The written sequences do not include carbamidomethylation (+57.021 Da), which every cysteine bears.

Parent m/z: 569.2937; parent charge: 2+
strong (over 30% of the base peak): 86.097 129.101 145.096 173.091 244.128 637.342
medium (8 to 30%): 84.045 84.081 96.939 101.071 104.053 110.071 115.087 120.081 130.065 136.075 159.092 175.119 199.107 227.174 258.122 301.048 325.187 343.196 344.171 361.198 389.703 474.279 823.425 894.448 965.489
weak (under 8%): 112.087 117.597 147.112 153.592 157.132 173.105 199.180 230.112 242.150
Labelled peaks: 86.097 immonium L/I; 112.087 immonium R-NH3; 136.075 immonium Y; 145.096 a2; 159.092 immonium W; 173.091 b2; 175.119 y1; 244.128 b3; 258.122 int. AW; 344.171 y2-NH3; 361.198 y2; 474.279 y3; 637.342 y4; 823.425 y5; 894.448 y6; 965.489 y7
Peptide candidates:
1. TAAAWYLWR: firm, 99%
Molecular formula: C56H76N14O12
Mass error: -3.4 ppm
Explained intensity: 64%
Bonds covered: 7 of 8
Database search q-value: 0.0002
Protein match: DNA-3-methyladenine glycosylase II (mag, A0A0K2G7B4)
Residues: 195-203
Measured neutral mass: 1136.573 Da
Order taken from the database: T1-A2

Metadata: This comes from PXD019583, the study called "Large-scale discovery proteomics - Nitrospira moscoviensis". The sample comes from Nitrospira moscoviensis. Experimental condition: run type: fraction series; strain: M-1; genome: NZ_CP011801.1; material: cells; medium: NOB mineral salts medium with nitrite; setting: membrane bioreactor, steady state; extract: soluble protein fraction, high pH reversed-phase fractionated; fraction: high pH fraction 7. Peptides were produced with trypsin as the protease. The measurements were made on Q Exactive.